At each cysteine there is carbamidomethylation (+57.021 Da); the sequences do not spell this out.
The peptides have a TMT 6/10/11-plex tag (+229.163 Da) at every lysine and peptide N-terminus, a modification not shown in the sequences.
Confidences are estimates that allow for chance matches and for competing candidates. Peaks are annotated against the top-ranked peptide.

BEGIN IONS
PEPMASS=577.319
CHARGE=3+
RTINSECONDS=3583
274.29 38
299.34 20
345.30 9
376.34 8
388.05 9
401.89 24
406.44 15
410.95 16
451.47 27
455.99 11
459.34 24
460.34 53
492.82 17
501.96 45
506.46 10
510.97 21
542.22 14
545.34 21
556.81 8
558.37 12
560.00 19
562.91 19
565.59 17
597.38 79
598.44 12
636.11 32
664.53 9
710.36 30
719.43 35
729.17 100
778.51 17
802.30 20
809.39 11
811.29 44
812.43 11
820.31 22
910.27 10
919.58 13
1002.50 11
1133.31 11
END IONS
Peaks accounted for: {"274.29": "y2", "299.34": "y5 2+", "406.44": "y7 2+", "410.95": "b6 2+", "451.47": "b7-H2O 2+", "455.99": "y8 2+", "459.34": "b3", "460.34": "y4", "501.96": "b8-H2O 2+", "506.46": "y9 2+", "510.97": "b8 2+", "558.37": "b9-H2O 2+", "597.38": "y5", "598.44": "y5 M+1", "636.11": "b10 2+", "664.53": "b11 2+", "710.36": "y6", "719.43": "b5", "729.17": "b12 2+", "778.51": "b13 2+", "811.29": "y7", "812.43": "y7 M+1", "919.58": "b7"}
Call: AGTPYTVTLHGEVR
Posterior probability: 0.99
Calculated mass: 1728.9362 Da
Share of listed intensity explained: 73%
Bond coverage: 10 of 13
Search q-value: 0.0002
Protein: Tenascin (TNC, P24821)
Position in protein: 1318-1331
Protein's organism: Homo sapiens
Neutral mass: 1728.935 Da
Residues whose order the peaks leave open: A1-T3, P4-Y5

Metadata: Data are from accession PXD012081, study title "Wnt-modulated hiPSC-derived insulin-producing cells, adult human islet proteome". The sample was obtained from Homo sapiens. Conditions of this sample: run type: fraction series; material: hiPSC-derived pancreatic endocrine cells and adult pancreatic islets (mixed in TMT pool); extract: basic pH reversed-phase peptide fraction. Enzyme: trypsin. Spectra were acquired by CID fragmentation; the instrument was Orbitrap Fusion. Fragments were measured at unit resolution, so match them within 0.5 m/z.